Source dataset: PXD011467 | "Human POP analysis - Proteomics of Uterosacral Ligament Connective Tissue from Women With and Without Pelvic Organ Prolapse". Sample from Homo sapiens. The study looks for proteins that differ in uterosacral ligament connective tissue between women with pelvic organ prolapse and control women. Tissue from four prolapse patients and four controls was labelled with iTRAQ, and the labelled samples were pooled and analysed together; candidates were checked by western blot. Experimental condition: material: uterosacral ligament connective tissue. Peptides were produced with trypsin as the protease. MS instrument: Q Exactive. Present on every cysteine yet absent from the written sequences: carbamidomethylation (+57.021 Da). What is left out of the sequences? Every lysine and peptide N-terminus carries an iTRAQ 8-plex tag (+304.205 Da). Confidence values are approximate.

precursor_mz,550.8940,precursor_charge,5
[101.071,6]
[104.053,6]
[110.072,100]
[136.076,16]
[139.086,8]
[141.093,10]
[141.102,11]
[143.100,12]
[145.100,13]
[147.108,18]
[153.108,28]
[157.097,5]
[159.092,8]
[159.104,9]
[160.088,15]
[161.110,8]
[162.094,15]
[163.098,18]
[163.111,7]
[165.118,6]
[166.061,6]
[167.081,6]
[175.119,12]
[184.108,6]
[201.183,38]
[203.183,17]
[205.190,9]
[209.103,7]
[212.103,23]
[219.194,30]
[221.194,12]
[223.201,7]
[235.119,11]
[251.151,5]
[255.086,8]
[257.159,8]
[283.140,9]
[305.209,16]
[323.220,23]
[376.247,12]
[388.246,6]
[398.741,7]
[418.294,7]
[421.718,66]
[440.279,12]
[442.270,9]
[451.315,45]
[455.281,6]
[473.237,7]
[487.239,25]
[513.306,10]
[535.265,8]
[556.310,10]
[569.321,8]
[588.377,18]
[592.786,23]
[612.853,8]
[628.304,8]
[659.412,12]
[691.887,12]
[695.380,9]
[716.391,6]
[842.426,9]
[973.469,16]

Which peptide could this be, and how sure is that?
AHVDDMPNALSALSDLHAHK
Estimated confidence: high, 99%
Close rivals: none

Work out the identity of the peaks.
104.05	immonium M
110.07	immonium H
184.11	int(PN-CO)
209.10	int(HA)
212.10	int(PN)
251.15	int(LH)
257.16	b2²⁺
283.14	int(PNA)
376.25	b1
398.74	y4²⁺
421.72	b5²⁺
451.32	y1
455.28	y5²⁺
487.24	b6²⁺
513.31	b2
556.31	y7²⁺
588.38	y2
592.79	b8²⁺
612.85	y8²⁺
628.30	b9²⁺
659.41	y3
691.89	y10²⁺
842.43	b5
973.47	b6

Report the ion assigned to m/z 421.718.
m/z 421.718: b5²⁺, the first 5 residues (AHVDD), charge 2+.

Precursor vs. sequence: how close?
The m/z calculates to 550.8959, so the error is -3.4 ppm.